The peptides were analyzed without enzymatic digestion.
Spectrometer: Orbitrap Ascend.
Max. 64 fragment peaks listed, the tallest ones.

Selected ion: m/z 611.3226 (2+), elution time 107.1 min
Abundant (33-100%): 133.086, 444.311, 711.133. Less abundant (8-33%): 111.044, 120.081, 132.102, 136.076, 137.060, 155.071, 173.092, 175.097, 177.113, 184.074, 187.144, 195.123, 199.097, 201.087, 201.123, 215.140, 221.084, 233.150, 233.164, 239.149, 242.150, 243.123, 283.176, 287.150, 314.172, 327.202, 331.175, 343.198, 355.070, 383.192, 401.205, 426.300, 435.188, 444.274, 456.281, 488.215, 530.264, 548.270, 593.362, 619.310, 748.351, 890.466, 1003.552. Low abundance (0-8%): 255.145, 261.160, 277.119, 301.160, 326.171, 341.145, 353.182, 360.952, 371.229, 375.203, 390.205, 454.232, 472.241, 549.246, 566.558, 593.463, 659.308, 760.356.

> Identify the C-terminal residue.
Leucine or isoleucine, i.e. L/I.

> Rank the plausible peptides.
1. AEISAFELQTI	0.99

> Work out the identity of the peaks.
- 120.081: imm(F)
- 132.102: y1+
- 173.092: a2+
- 201.087: b2+
- 215.140: y2-H2O+
- 233.150: y2+
- 314.172: b3+
- 343.198: y3-H2O+
- 383.192: b4-H2O+
- 390.205: internal FEL
- 401.205: b4+
- 435.188: internal SAFE
- 454.232: b5-H2O+
- 456.281: y4-H2O+
- 472.241: b5+
- 619.310: b6+
- 748.351: b7+
- 890.466: y8-H2O+
- 1003.552: y9-H2O+